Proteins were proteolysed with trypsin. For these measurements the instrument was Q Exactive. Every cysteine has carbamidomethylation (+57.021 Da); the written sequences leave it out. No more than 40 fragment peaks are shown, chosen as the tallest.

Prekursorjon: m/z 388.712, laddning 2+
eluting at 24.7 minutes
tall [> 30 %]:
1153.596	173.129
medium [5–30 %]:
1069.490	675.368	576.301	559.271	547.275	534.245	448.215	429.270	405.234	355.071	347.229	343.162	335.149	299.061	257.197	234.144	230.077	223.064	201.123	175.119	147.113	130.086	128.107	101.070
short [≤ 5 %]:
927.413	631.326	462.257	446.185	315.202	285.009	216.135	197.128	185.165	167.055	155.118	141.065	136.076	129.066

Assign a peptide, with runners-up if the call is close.
1. TVNDISK (99%)

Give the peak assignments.
173.13: a2+
576.30: y5+
234.14: y2+
230.08: internal ND
201.12: b2+
147.11: y1+
343.16: internal NDI
347.23: y3+
675.37: y6+
559.27: y5-NH3+
130.09: y1-NH3+
216.14: y2-H2O+
462.26: y4+

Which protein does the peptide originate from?
Male fertility factor kl5 (kl-5, Q5LJN5), residues 3093 to 3099.

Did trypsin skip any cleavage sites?
Zero.

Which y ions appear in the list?
y1, y2, y3, y4, y5 and y6.